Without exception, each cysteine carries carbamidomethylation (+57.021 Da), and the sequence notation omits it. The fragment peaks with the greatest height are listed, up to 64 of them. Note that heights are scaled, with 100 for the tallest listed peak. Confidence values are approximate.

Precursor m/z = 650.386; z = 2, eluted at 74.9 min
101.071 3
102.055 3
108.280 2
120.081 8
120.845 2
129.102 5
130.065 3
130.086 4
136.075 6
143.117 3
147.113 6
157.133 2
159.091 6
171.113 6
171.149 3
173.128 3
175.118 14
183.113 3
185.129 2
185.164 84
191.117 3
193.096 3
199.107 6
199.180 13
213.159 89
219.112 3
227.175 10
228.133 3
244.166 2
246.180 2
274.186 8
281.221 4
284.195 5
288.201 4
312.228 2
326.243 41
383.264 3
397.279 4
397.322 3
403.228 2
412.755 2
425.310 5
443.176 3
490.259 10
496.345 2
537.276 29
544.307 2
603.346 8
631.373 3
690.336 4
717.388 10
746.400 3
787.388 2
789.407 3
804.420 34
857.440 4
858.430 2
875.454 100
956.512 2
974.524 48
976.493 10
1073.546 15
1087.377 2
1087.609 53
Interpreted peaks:
| m/z | ion |
|---|---|
| 102.055 | immonium E |
| 143.117 | internal-VA-CO |
| 171.113 | internal-VA |
| 175.118 | y1 |
| 185.164 | a2 |
| 199.180 | internal-IL-CO |
| 213.159 | b2 |
| 227.175 | internal-IL |
| 228.133 | internal-NL |
| 274.186 | y2 |
| 284.195 | internal-LVA |
| 326.243 | b3 |
| 397.279 | internal-ILVA |
| 403.228 | y3 |
| 425.310 | b4 |
| 490.259 | y4 |
| 496.345 | b5 |
| 544.307 | y10^2+ |
| 603.346 | y5 |
| 717.388 | y6 |
| 787.388 | y7-NH3 |
| 804.420 | y7 |
| 857.440 | y8-H2O |
| 858.430 | y8-NH3 |
| 875.454 | y8 |
| 956.512 | y9-H2O |
| 974.524 | y9 |
| 1087.609 | y10 |
Call: VILVASNLSEVR - almost certain, 99%
Modifications: none | Formula: C57H102N16O18 | Monoisotopic mass: 1298.7558 Da | Matched intensity: 77% | Bond coverage: 10 of 11 | Order not shown by the fragments: V1-I2

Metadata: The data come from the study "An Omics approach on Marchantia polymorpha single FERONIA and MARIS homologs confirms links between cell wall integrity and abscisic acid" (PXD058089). The sample under study is from Marchantia polymorpha. Sample details: run type: fraction series; material: thallus with rhizoids; pooled conditions: Tak-1, Tak-2, Mpfer-1, Mpmri-1; extract: strong cation exchange fractionation; fraction: SCX fraction 6. The proteins were cleaved with trypsin. Measured on Q Exactive Plus (HCD).